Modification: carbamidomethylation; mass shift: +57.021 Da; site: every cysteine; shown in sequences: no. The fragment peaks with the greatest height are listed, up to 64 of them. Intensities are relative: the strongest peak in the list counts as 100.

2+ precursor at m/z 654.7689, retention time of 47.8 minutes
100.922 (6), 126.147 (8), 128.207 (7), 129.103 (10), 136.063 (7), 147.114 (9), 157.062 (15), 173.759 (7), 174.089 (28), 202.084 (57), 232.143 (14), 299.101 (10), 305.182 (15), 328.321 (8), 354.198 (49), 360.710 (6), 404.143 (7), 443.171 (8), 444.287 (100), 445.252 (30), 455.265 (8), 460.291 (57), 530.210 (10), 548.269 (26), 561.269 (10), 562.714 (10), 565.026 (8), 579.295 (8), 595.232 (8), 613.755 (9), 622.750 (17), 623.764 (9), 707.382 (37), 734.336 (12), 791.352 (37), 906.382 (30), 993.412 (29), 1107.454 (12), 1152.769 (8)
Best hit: NSNSDGGEGGEGTK [99%]
Mods: none
Calculated monoisotopic mass: 1307.5226 Da
Precursor error: +0.5 ppm
From protein: ADP-ribosylation factor GTPase-activating protein 1 (ARFGAP1, Q8N6T3)
Protein positions: 375-388
Organism: Homo sapiens
Neutral mass: 1307.523 Da
Order not fixed by the main ion series: N1-S2, G7-E8, G9-E11, G12-T13
Annotation: b2 at 202.084; y9 at 791.352; y10 at 906.382; y11 at 993.412; a2 at 174.089; y6 at 548.269; y3 at 305.182; y12 at 1107.454; y8 at 734.336; b3-NH3 at 299.101; y1-H2O at 129.103; y1 at 147.114; internal SNSD at 404.143

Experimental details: Source species: Homo sapiens. Recorded for this sample: extract: multidrug inhibitor bead kinase enrichment; method: 2 m monolithic silica-C18 column, Q Exactive. The protein sample was treated with trypsin for digestion. The fragmentation method was HCD.